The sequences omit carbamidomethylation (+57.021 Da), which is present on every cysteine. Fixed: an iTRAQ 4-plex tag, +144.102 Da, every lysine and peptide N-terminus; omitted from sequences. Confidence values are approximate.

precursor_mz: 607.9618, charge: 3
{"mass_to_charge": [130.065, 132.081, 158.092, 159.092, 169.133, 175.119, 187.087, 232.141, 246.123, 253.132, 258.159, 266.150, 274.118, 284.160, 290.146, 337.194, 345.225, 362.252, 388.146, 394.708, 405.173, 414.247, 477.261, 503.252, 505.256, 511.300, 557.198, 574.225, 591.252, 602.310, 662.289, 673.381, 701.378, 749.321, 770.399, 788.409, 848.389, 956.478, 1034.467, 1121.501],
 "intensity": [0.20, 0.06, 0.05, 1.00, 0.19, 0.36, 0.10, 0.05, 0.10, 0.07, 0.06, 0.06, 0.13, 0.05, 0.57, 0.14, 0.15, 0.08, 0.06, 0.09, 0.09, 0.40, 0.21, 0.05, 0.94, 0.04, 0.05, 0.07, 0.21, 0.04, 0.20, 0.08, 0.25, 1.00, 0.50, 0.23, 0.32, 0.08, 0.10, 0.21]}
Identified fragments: 175.119 y1 +R, 290.146 y2 +D, 405.173 y3 +D, 591.252 y4 +W, 662.289 y5 +A, 749.321 y6 +S, 848.389 y7 +V, 1034.467 y8 +W, 1121.501 y9 +S, 232.141 b1 +S, 345.225 b2 +L, 505.256 b3 +C, 602.310 b4 +P, 701.378 b5 +V, 788.409 b6 +S, 158.092 y1-NH3, 388.146 y3-NH3, 574.225 y4-NH3, 770.399 b6-H2O, 956.478 b7-H2O, 477.261 a3, 673.381 a5, 246.123 internal SW-CO, 266.150 internal PVS-H2O, 274.118 internal SW, 284.160 internal PVS, 159.092 imm W
Ranked matches:
1. SLCPVSWVSAWDDR (99%)
Elemental formula: C78[13C]3H120N21[15N]O24S | Intensity explained: 82% | Taxon: Mus musculus

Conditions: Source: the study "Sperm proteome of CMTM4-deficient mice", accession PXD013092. Sample: Mus musculus. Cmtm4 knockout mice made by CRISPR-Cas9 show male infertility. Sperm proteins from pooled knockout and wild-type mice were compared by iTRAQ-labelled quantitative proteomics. Sample conditions: material: sperm; itraq mix: Cmtm4 knockout and wild type. Enzymatic digestion was performed using trypsin. Spectra were acquired on Q Exactive.